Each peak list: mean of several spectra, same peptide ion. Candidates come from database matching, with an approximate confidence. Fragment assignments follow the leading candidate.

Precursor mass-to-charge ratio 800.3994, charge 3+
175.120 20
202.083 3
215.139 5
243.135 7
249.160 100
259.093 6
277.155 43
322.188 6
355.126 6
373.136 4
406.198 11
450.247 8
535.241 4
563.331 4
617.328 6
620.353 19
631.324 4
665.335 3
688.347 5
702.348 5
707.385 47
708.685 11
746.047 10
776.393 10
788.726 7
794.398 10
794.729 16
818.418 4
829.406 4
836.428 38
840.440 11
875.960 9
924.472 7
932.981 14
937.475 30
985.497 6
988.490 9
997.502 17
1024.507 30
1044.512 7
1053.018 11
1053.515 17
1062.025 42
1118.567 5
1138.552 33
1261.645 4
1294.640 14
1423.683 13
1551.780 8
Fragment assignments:
175.120	y_1
202.083	int(NS)
215.139	int(LE-CO)
243.135	int(LE)
249.160	a_2
259.093	int(EE)
277.155	b_2
322.188	y_2
355.126	int(EEN-H2O)
373.136	int(EEN)
406.198	b_3
450.247	y_3
535.241	b_4
563.331	y_4
620.353	y_5
631.324	b_11²⁺
665.335	y_18³⁺
688.347	b_12²⁺
707.385	y_6
746.047	y_20³⁺
776.393	y_14²⁺
794.398	precursor-H2O³⁺
794.729	precursor-NH3³⁺
818.418	y_7-H2O
836.428	y_7
840.440	y_15²⁺
875.960	y_16²⁺
924.472	y_17-NH3²⁺
932.981	y_17²⁺
937.475	y_8
988.490	y_18-H2O²⁺
997.502	y_18²⁺
1024.507	y_9
1053.018	y_19-H2O²⁺
1053.515	y_19-NH3²⁺
1062.025	y_19²⁺
1118.567	y_20²⁺
1138.552	y_10
1261.645	b_11
1294.640	y_12
1423.683	y_13
1551.780	y_14
Candidate: YLEENAKKEGVNSTESGLQFR, probability 99%
Mods: none | Elemental formula: C103H163N29O37 | Theoretical neutral mass: 2398.1765 Da | Intensity explained: 94% | Backbone bonds with an ion: 19 of 20 | Protein match: FKBP-type 22 kDa peptidyl-prolyl cis-trans isomerase (fklB, P0A9L3) | Location: 87-107 | Protein's organism: Escherichia coli | Residues the ladder does not order: G10-V11

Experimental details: The material is from Escherichia coli. Fragmented by HCD.